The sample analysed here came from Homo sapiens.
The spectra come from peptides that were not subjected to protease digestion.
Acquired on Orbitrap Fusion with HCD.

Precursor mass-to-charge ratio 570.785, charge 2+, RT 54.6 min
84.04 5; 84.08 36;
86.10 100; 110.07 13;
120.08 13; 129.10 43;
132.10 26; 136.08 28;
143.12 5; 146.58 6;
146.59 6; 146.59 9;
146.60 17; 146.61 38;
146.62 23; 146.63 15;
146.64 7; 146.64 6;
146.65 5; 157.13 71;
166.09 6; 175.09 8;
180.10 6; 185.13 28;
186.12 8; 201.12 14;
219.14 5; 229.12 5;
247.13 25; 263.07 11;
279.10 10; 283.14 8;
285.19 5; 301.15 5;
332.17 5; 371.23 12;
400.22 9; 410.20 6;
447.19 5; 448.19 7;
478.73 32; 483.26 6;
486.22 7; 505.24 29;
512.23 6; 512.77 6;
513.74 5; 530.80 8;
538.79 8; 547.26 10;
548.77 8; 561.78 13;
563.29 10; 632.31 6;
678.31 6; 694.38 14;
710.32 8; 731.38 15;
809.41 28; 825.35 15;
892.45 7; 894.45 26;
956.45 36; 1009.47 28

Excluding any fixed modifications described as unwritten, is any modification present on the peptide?
Yes, this peptide carries oxidation on M3.

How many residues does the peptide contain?
It contains 10 residues.

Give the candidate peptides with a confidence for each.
{"ALM[Oxidation]DGKVYDI": "99%"}

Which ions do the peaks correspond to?
y1+ (132.10) | y2+ (247.13) | y3+ (410.20) | y6+ (694.38) | y7+ (809.41) | y8+ (956.45) | y8++ (478.73) | b2+ (185.13) | b3+ (332.17) | b4+ (447.19) | b6+ (632.31) | b7+ (731.38) | b8+ (894.45) | b9+ (1009.47) | b9++ (505.24) | y2-H2O+ (229.12) | y8-CH4SO+ (892.45) | a2+ (157.13) | precursor-CH4SO++ (538.79) | precursor-H2O++ (561.78) | GK internal (186.12) | M[Oxidation]D internal (263.07) | YD internal (279.10) | GKV internal (285.19) | DGK internal (301.15) | DGKV internal (400.22) | M[Oxidation]DGK internal (448.19) | imm. K-NH3 (84.08) | imm. L/I (86.10) | imm. Y (136.08)